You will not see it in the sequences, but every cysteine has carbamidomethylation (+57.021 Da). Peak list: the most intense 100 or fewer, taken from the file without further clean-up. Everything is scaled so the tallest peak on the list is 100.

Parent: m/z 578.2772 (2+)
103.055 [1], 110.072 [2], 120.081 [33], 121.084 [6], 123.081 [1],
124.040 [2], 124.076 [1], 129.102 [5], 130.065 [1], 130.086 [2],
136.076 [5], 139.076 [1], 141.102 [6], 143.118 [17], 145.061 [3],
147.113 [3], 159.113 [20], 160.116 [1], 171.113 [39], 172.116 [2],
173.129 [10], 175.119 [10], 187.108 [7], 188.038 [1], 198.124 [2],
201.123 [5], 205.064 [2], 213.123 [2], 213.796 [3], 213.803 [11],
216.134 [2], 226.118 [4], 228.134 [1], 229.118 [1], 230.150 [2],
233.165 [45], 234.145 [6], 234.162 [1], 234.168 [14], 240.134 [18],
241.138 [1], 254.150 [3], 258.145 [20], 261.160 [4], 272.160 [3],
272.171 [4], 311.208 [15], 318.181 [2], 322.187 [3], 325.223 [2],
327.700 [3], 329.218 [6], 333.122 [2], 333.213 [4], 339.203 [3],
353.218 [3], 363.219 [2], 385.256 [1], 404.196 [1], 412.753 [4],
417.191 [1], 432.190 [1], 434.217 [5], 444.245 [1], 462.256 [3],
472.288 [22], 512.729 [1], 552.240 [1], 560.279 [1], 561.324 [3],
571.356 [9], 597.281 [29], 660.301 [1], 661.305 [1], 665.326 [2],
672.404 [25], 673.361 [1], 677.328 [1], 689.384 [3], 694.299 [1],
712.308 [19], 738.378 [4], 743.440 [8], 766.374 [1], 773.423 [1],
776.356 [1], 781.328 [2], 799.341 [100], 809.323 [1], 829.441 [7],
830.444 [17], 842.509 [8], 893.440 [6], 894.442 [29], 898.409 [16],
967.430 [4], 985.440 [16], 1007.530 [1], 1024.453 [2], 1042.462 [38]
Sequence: LGSVSDYCVR - very high, 99%
Formula: C48H78N14O17S | Calculated mass: 1154.5390 Da | Error: +0.7 ppm | Intensity explained: 49% | Backbone bonds with an ion: 8 of 9 | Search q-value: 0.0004 | Residues the ladder does not order: C8-V9
Ion assignments: y1 +R at 175.12; y3 +CV at 434.22; y4 +Y at 597.28; y5 +D at 712.31; y6 +S at 799.34; y7 +V at 898.41; y8 +S at 985.44; y9 +G at 1042.46; b2 +LG at 171.11; b3 +S at 258.15; b5 +VS at 444.25; y3-NH3 at 417.19; y5-H2O at 694.30; y6-H2O at 781.33; y8-H2O at 967.43; y9-H2O at 1024.45; y9-H2O 2+ at 512.73; b3-H2O at 240.13; b4-H2O at 339.20; a2 at 143.12; a3 at 230.15; internal-GS at 145.06; internal-SV-CO at 159.11; internal-SV at 187.11; Imm-Y at 136.08; internal-SV-CO 13C at 160.12; b2 13C at 172.12; b3-H2O 13C at 241.14

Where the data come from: The sample is from Nicotiana benthamiana. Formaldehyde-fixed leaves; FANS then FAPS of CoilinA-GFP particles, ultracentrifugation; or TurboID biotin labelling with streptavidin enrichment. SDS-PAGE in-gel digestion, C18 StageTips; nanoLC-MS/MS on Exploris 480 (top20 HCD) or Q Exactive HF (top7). Recorded for this sample: material: leaf; extract: streptavidin-enriched biotinylated proteins; treatment: biotin labelling; method: Q Exactive HF, top7; pooled peak list. Digestion enzyme: trypsin. Fragment m/z values are singly charged equivalents where a charge could be assigned, and as recorded otherwise.